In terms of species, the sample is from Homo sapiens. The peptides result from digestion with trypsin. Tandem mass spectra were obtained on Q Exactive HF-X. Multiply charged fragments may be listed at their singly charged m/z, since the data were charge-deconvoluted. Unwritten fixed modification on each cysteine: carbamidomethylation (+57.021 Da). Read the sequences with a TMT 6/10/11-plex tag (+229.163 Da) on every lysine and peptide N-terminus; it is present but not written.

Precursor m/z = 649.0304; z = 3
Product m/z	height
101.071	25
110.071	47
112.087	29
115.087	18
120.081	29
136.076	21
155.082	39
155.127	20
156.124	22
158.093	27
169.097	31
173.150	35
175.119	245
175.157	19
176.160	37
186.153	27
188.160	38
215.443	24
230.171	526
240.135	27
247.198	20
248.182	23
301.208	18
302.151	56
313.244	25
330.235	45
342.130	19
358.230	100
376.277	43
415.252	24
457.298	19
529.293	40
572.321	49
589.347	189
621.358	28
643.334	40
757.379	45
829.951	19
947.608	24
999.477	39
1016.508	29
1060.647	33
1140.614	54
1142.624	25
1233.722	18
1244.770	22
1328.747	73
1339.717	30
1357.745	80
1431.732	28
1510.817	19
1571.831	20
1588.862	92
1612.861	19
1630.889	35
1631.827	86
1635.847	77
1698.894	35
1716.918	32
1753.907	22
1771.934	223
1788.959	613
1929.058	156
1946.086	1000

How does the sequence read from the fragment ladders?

The precursor at m/z 649.0304, charge 3+, has a neutral mass of 1944.069 Da.

The y series goes from the C-terminus, and its starting value is water plus a proton (19.018):
y1 175.119: +156.101 = R
y? 589.347: +414.228 = unidentified residues
y? 1060.647: +471.300 = possibly K(+229.16) + N (order not shown)
How far from the last y ion to MH+? 884.43 = unidentified residues

b series read N-terminus first; origin at a proton (1.007):
b1 358.230: +357.223 = Q with the terminal +229.16
b2 415.252: +57.022 = G
b3 529.293: +114.041 = N
b4 643.334: +114.041 = N
b5 757.379: +114.045 = N
b7 999.477: +242.098 = possibly N + Q (order not shown)
b? 1510.817: +511.340 = unidentified residues
Last b ion to whole peptide (MH+, less water): 416.25 = unidentified residues

The complement of y 1060.647 lies 128.06 from b 757.379: Q
The complement of y 1060.647 lies 114.04 from b 999.477: N
The complement of y 589.347 lies 357.26 from b 999.477: K(+229.16)
The complement of y 589.347 lies 154.08 from b 1510.817: possibly G + P (order not shown)
The complement of y 175.119 lies 260.15 from b 1510.817: possibly F + L/I (order not shown)

These steps get as far as QGNNNQNK<154.08><260.15>R, leaving the gaps open.

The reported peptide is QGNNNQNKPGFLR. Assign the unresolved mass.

154.08 = PG (calculated 154.074)
260.15 = FL (calculated 260.152)
Its calculated mass is 1944.070 Da, and the precursor gives 1944.069.

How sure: near certain
Marked peaks: y1 = 175.12; y5 = 589.35; y7 = 1060.65; b1 = 358.23; b2 = 415.25; b3 = 529.29; b4 = 643.33; b5 = 757.38; b7 = 999.48; b10 = 1510.82; y1-NH3 = 158.09; y5-NH3 = 572.32; b8-NH3 = 1339.72; a1 = 330.24; imm. Q = 101.07; imm. R-NH3 = 112.09; imm. F = 120.08; whole tag = 230.17